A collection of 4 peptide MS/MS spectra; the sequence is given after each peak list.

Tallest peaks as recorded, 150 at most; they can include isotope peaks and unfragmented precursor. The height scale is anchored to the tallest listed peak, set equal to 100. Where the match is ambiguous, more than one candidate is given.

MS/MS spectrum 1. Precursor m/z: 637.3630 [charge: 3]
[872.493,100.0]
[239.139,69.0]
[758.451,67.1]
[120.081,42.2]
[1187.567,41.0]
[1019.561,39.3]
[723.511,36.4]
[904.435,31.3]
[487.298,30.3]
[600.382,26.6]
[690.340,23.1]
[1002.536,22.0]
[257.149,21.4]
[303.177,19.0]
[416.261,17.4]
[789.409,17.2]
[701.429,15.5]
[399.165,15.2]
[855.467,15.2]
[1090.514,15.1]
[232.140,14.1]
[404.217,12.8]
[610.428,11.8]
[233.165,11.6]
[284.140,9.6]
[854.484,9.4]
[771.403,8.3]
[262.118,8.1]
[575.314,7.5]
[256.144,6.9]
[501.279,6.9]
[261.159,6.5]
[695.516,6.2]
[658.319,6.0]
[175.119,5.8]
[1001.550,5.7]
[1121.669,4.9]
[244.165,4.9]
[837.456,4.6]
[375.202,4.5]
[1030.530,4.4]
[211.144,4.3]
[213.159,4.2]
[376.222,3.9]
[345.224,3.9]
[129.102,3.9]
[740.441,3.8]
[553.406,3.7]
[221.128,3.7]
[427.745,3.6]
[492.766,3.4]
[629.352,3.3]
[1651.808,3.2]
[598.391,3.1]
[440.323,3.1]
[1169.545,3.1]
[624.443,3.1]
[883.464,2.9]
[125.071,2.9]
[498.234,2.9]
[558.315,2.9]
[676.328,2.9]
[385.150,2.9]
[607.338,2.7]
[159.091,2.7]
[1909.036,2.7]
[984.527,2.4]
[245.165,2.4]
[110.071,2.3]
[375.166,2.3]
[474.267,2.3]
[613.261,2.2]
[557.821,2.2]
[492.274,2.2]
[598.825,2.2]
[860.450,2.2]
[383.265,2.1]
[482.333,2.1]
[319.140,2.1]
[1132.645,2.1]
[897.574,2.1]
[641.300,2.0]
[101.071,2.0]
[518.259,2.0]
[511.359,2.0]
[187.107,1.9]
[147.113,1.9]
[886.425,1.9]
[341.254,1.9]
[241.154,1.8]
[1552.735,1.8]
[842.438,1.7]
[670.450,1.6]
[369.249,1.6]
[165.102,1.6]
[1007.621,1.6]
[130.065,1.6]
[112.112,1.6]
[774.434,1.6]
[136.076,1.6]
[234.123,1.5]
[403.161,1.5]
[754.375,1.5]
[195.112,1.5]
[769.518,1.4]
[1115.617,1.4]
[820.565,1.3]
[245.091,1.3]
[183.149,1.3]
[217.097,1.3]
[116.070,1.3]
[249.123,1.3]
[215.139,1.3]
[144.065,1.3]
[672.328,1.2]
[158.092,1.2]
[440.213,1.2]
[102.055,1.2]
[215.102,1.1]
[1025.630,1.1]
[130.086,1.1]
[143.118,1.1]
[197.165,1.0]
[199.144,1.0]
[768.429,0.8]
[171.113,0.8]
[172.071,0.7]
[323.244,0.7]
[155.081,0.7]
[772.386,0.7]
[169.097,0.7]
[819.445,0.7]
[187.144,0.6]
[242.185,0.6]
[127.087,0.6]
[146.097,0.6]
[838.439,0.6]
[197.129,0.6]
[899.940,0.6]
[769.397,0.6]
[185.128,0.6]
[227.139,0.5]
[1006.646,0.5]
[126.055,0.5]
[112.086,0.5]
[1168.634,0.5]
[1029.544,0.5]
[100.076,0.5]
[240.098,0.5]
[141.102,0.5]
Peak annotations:
ion	m/z
y1+	175.119
y3+	345.224
y4+	474.267
y5+	575.314
y6+	690.340
y7+	789.409
y8+	904.435
y9+	1090.514
y10+	1187.567
b2+	242.185
b3+	341.254
b4+	440.323
b5+	553.406
b6+	610.428
b7+	723.511
b8+	820.565
b9+	1006.646
b10+	1121.669
y1-NH3+	158.092
y6-H2O+	672.328
y7-H2O+	771.403
y7-NH3+	772.386
y8-H2O+	886.425
b3-H2O+	323.244
a7+	695.516
VVLG internal	369.249
VLGI internal	383.265
PWD internal	399.165
PWDV internal	498.234
PWDVD internal	613.261
imm. E	102.055
imm. R-NH3	112.086
imm. W	159.091
Match: KLVVLGIPWDVDTEGLR
Reliability: confident, 98%
Stretches of unproven order: K1-L2, G15-L16

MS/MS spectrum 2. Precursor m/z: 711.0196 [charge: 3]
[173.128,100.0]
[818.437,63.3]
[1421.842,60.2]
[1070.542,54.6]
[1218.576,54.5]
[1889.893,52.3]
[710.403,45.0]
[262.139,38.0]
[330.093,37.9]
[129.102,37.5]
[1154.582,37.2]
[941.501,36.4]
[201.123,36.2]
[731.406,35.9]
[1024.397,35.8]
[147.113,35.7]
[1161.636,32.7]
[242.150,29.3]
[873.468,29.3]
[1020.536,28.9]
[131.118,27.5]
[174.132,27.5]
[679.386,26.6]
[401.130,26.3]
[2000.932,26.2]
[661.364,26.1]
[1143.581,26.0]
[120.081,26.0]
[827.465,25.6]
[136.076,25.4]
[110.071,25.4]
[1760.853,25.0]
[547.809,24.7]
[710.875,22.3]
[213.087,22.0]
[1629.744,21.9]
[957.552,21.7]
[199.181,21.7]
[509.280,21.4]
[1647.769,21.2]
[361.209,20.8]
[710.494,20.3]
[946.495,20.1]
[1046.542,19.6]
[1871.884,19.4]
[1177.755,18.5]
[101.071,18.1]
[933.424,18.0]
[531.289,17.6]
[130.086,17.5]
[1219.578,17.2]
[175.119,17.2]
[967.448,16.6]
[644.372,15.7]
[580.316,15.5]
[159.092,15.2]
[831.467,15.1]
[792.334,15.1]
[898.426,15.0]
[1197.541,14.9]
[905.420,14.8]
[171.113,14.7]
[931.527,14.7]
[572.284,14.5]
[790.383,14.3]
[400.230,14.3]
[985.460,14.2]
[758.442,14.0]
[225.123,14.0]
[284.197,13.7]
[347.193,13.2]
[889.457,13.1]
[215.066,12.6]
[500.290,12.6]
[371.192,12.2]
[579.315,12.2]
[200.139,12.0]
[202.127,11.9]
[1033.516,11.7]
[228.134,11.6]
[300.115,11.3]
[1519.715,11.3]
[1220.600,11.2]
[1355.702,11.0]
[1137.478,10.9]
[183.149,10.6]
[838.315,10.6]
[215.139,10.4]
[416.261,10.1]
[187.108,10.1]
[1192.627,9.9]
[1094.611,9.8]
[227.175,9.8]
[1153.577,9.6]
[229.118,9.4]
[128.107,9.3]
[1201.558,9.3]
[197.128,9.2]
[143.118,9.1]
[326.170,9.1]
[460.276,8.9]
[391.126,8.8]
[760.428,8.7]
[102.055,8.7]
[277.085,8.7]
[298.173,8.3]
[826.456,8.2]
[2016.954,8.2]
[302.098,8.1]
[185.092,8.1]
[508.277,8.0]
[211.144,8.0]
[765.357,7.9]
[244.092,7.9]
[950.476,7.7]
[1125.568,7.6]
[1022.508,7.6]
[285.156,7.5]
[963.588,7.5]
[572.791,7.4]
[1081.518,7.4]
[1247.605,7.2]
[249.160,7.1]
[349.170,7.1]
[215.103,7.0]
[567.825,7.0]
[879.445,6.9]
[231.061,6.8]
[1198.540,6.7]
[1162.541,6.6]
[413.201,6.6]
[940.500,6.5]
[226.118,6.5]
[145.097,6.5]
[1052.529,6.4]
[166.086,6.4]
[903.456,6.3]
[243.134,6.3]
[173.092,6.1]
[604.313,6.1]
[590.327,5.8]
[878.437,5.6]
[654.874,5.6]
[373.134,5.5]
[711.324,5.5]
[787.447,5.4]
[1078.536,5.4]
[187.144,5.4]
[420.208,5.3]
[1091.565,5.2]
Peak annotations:
ion	m/z
y1+	147.113
y2+	262.139
y3+	349.170
y4+	420.208
y7+	792.334
y8+	905.420
y9+	1033.516
y13+	1519.715
y14+	1647.769
y15+	1760.853
y16+	1889.893
b2+	242.150
b3+	371.192
y1-H2O+	129.102
y1-NH3+	130.086
y3-H2O++	166.086
y14-H2O+	1629.744
y16-H2O+	1871.884
y17-NH3+	2000.932
b2-NH3+	225.123
imm. Q	101.071
imm. E	102.055
Match: LQEIQDELEKINEEASDK
Reliability: confident, 99%
Stretches of unproven order: L1-Q2, D6-E9, N12-E14

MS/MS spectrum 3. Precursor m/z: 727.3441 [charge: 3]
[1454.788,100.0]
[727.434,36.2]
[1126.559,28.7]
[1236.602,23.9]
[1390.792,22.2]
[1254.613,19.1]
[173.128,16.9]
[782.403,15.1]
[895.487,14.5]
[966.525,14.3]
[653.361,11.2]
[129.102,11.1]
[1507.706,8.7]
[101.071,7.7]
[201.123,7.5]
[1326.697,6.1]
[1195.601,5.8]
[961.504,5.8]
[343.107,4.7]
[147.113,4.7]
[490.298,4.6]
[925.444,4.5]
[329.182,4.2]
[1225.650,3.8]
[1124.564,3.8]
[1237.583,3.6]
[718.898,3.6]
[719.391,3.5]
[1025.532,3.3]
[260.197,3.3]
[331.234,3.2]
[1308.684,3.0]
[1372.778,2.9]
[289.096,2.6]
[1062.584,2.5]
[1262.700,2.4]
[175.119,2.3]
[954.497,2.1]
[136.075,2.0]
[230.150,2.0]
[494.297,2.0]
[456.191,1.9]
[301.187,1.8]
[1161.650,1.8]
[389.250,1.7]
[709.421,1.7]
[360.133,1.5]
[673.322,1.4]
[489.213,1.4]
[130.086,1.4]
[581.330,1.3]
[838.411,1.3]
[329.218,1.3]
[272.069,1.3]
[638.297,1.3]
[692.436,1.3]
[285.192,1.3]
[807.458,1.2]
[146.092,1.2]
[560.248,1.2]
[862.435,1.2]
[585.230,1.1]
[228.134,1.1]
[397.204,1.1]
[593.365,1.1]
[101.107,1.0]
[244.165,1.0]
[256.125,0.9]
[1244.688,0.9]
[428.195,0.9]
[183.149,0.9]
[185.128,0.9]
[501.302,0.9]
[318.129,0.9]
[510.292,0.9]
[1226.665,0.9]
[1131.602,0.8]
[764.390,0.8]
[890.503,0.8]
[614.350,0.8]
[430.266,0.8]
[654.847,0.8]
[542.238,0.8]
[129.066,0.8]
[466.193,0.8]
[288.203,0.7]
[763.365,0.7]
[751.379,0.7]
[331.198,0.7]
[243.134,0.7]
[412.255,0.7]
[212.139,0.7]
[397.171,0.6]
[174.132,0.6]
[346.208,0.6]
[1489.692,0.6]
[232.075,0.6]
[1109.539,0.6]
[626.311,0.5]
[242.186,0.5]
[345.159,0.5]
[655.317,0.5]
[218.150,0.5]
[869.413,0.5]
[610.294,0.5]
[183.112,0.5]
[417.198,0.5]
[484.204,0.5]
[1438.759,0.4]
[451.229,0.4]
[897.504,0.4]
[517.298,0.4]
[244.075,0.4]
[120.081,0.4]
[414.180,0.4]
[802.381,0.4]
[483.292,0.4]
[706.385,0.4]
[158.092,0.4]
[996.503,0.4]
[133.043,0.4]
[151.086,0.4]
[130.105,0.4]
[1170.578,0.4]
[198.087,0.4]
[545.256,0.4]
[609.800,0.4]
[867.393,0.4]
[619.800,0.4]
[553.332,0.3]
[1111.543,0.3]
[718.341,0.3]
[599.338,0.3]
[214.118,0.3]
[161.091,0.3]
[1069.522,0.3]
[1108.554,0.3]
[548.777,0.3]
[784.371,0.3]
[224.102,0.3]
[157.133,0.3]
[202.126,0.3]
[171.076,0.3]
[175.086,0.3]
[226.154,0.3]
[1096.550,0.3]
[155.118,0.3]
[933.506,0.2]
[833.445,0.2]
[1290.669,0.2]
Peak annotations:
ion	m/z
y1+	147.113
y2+	244.165
y3+	331.198
y5+	638.297
y6+	751.379
y7+	838.411
y8+	925.444
y10+	1111.543
y14+	1507.706
b3+	318.129
b4+	417.198
b5+	545.256
y1-H2O+	129.102
y1-NH3+	130.086
y2-H2O+	226.154
y14-H2O+	1489.692
b2-H2O+	171.076
a2+	161.091
imm. Q	101.071
imm. K	101.107
imm. F	120.081
imm. C(cam)	133.043
y1-H2O+ isotope	130.105
Match: STEVQQPPSDSVSSLC(+57.02)FSPK
Reliability: fairly confident, 90%
Stretches of unproven order: S1-E3, P7-D10, S11-V12, C16-F17

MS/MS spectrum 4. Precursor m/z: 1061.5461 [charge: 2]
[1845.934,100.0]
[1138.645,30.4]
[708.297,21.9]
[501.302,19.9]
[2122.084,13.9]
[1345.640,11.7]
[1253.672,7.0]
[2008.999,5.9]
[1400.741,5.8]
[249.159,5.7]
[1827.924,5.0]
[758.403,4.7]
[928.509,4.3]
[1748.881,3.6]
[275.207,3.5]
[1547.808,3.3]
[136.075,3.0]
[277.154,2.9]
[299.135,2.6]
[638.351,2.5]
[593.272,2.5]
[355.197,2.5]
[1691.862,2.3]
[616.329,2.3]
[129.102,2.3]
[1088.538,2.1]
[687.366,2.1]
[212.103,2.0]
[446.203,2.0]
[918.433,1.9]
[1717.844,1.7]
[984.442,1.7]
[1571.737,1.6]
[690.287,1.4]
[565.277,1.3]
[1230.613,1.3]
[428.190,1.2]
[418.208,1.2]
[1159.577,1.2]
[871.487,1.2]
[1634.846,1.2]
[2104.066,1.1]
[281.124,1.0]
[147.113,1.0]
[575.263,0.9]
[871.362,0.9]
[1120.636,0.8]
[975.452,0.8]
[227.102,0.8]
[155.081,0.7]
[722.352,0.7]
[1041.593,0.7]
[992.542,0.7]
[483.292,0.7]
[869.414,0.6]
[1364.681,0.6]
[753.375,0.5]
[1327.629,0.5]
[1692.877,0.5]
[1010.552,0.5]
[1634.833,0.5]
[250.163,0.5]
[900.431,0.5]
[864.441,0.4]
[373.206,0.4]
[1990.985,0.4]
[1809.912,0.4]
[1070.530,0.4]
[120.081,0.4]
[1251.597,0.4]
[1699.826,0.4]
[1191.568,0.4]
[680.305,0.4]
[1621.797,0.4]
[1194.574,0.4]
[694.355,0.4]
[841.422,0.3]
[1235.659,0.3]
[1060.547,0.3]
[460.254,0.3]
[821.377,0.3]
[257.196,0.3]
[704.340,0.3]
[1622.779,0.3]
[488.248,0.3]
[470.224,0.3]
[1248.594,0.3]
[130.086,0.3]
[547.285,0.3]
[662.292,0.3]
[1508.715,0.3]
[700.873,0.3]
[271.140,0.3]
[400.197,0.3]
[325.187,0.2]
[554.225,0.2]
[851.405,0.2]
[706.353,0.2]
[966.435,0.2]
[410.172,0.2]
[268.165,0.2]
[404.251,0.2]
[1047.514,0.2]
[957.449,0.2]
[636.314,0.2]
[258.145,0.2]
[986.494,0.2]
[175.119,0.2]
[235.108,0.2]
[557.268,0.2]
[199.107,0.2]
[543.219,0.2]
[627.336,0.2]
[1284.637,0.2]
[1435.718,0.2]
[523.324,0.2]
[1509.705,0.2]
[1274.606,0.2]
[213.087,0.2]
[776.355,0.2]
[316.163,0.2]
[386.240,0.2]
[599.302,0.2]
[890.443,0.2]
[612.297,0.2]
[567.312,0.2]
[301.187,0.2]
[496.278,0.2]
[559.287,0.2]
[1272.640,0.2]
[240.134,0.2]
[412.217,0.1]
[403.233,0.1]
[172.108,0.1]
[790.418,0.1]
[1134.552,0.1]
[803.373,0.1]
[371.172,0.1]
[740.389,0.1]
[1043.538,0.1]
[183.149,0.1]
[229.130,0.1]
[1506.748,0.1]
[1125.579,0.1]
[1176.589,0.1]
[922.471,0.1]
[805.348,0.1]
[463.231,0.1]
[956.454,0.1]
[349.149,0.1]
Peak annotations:
ion	m/z
y1+	147.113
y2+	275.207
y3+	404.251
y4+	501.302
y5+	616.329
y6+	687.366
y7+	758.403
y8+	871.487
y9+	928.509
y10+	1041.593
y11+	1138.645
y12+	1253.672
y12++	627.336
y13+	1400.741
y13++	700.873
y14+	1547.808
y15+	1634.846
y16+	1691.862
y17+	1748.881
y18+	1845.934
y19+	2008.999
b2+	277.154
b5+	488.248
b7+	722.352
b8+	869.414
b9+	984.442
b11+	1194.574
b12+	1251.597
b13+	1364.681
b14+	1435.718
b15+	1506.748
b16+	1621.797
y1-H2O+	129.102
y1-NH3+	130.086
y2-H2O+	257.196
y3-H2O+	386.240
y4-H2O+	483.292
y5-NH3+	599.302
y7-H2O+	740.389
y11-H2O+	1120.636
y12-H2O+	1235.659
y18-H2O+	1827.924
y19-H2O+	1990.985
b6-H2O+	557.268
b7-H2O+	704.340
b8-H2O+	851.405
b9-H2O+	966.435
a2+	249.159
a5+	460.254
a7+	694.355
a8+	841.422
a9+	956.454
p+	2122.084
PG internal	155.081
PE-CO internal	199.107
PGG internal	212.103
DP internal	213.087
PE internal	227.102
SF internal	235.108
EK-H2O internal	240.134
EK internal	258.145
PLG internal	268.165
PGGS internal	299.135
GGSF internal	349.149
PEK internal	355.197
FFD internal	410.172
PGGSF internal	446.203
DPEK internal	470.224
PLGLAA internal	523.324
PGGSFF internal	593.272
imm. F	120.081
imm. Y	136.075
a2+ isotope	250.163
y16+ isotope	1692.877
Match: LYPGGSFFDPLGLAADPEKK
Reliability: confident, 99%
Stretches of unproven order: none

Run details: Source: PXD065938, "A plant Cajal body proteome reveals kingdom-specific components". organism=Nicotiana benthamiana. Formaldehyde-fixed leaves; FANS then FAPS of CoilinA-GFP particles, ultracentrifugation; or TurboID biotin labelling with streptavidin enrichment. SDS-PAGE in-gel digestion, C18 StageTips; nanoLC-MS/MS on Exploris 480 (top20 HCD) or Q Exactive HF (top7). The protein sample was treated with trypsin for digestion. The software merged each recognised isotope cluster into one peak at charge 1.